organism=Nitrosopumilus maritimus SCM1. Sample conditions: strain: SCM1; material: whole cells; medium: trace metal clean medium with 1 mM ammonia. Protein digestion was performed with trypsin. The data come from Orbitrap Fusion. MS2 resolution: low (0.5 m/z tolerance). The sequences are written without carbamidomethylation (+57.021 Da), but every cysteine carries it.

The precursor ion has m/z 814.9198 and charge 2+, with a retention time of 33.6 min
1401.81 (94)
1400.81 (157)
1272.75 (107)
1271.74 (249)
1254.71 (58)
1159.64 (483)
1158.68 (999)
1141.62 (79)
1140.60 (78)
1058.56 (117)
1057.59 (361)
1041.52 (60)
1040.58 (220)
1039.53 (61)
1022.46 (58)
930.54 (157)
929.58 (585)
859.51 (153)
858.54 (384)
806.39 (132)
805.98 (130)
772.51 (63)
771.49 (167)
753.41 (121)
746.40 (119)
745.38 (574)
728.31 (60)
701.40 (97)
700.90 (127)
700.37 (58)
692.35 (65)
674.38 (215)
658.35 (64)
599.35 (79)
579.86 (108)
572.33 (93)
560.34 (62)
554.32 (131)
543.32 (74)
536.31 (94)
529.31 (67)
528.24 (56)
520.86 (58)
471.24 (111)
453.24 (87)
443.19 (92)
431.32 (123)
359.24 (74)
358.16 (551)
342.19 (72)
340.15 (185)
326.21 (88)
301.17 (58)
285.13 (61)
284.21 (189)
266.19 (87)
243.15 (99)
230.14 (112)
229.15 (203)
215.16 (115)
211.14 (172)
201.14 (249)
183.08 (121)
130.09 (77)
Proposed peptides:
* EVEITQAIANEFHK (99%)
Modifications: none
Chemical formula: C72H113N19O24
Error: +2.7 ppm
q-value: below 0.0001
Taxon: Nitrosopumilus maritimus
Measured neutral mass: 1627.825 Da
Residues whose order the peaks leave open: E1-V2, H13-K14
Peak annotations: [(130.09, "y1-17"), (201.14, "a2"), (211.14, "b2-18"), (229.15, "b2"), (266.19, "y2-18"), (284.21, "y2"), (340.15, "b3-18"), (358.16, "b3"), (359.24, "b3 13C"), (431.32, "y3"), (453.24, "b4-18"), (471.24, "b4"), (529.31, "y9^2"), (543.32, "y4-17"), (554.32, "b5-18"), (560.34, "y4"), (572.33, "b5"), (579.86, "y10^2"), (674.38, "y5"), (700.37, "b6"), (700.90, "y12^2"), (728.31, "y6-17"), (745.38, "y6"), (746.40, "y6 13C"), (753.41, "b7-18"), (771.49, "b7"), (772.51, "b7 13C"), (805.98, "precursor-18^2"), (858.54, "y7"), (859.51, "y7 13C"), (929.58, "y8"), (930.54, "y8 13C"), (1039.53, "y9-18"), (1040.58, "y9-17"), (1041.52, "y9-17 13C"), (1057.59, "y9"), (1058.56, "y9 13C"), (1140.60, "y10-18"), (1141.62, "y10-17"), (1158.68, "y10"), (1159.64, "y10 13C"), (1254.71, "y11-17"), (1271.74, "y11"), (1272.75, "y11 13C"), (1400.81, "y12"), (1401.81, "y12 13C")]